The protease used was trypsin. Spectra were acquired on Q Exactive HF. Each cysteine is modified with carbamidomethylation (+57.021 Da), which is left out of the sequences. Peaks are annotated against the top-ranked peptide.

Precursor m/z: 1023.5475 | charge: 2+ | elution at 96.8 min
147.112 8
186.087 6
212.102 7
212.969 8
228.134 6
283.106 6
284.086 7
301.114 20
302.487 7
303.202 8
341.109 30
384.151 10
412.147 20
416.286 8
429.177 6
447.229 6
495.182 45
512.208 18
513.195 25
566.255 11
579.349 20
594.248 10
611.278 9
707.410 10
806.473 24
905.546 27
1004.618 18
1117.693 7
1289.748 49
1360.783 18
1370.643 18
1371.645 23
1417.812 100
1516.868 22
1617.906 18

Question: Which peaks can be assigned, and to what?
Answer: y_1 = 147.11 | b_2 = 186.09 | int. VQ = 228.13 | b_3-H2O = 283.11 | b_3-NH3 = 284.09 | b_3 = 301.11 | y_3 = 303.20 | b_4-NH3 = 341.11 | b_5-NH3 = 412.15 | y_4 = 416.29 | b_5 = 429.18 | b_6-H2O = 512.21 | b_6-NH3 = 513.20 | y_5 = 579.35 | b_7-H2O = 611.28 | y_6 = 707.41 | y_7 = 806.47 | y_8 = 905.55 | y_9 = 1004.62 | y_10 = 1117.69 | y_12 = 1289.75 | y_13 = 1360.78 | y_14 = 1417.81 | y_15 = 1516.87 | y_16 = 1617.91

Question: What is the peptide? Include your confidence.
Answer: QGDGATVGAGDLVVVQYLGVK
How sure: 0.99

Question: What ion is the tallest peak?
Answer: m/z 1417.812 is assigned as y_14, that is, the last 14 residues (GAGDLVVVQYLGVK), charge 1+.